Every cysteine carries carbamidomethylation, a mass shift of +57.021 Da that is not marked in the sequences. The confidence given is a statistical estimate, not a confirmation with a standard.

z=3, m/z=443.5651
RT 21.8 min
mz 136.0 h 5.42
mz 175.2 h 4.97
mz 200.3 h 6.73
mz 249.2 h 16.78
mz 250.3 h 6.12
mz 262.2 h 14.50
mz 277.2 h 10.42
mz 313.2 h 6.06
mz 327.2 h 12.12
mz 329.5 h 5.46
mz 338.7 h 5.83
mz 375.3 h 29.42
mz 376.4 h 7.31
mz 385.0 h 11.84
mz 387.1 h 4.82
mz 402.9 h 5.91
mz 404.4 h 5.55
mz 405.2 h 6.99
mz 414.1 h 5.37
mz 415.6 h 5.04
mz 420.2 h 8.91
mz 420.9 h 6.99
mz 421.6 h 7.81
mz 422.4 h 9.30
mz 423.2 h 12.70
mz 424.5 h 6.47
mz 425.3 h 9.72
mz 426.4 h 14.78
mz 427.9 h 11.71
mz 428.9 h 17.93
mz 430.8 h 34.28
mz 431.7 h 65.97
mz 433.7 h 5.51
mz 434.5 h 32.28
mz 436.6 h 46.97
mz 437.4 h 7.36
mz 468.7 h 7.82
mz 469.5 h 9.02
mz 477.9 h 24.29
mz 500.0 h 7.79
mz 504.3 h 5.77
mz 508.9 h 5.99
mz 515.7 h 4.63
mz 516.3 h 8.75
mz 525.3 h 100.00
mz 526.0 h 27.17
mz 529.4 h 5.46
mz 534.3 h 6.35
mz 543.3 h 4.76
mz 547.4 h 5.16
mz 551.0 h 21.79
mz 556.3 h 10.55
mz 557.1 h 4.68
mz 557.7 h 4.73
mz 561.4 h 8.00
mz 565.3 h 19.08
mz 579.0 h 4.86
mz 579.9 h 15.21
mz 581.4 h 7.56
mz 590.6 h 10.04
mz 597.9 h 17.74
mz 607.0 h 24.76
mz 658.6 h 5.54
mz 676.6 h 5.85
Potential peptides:
* AKLQTEN(-nh3)GELSR - 35%
* AKLQ(-nh3)TENGELSR - 35%
The peaks do not settle the modification site.
Neutral mass: 1327.673 Da
Peak identities (top candidate):
ion	m/z
y1+	175.2
b2+	200.3
y2+	262.2
b3+	313.2
b6-H2O++	327.2
y3+	375.3
y3+ 13C	376.4
b7++	385.0
y11+++	420.2
b4-H2O+	423.2
b9++	477.9
y4+	504.3
y9++	508.9
b10-H2O++ or b5-NH3+	525.3
b10++	534.3
y5-H2O+	543.3
y5+	561.4
y10++	565.3

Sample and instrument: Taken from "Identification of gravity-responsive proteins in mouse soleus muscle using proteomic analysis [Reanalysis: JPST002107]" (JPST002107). Organism: Mus musculus. Sample conditions: strain: C57BL/6J; material: soleus muscle; treatment: hindlimb unloading. Cleavage enzyme: trypsin. Mass spectrometer used: LTQ Orbitrap Elite. Expect fragment mass errors of up to 0.5 m/z.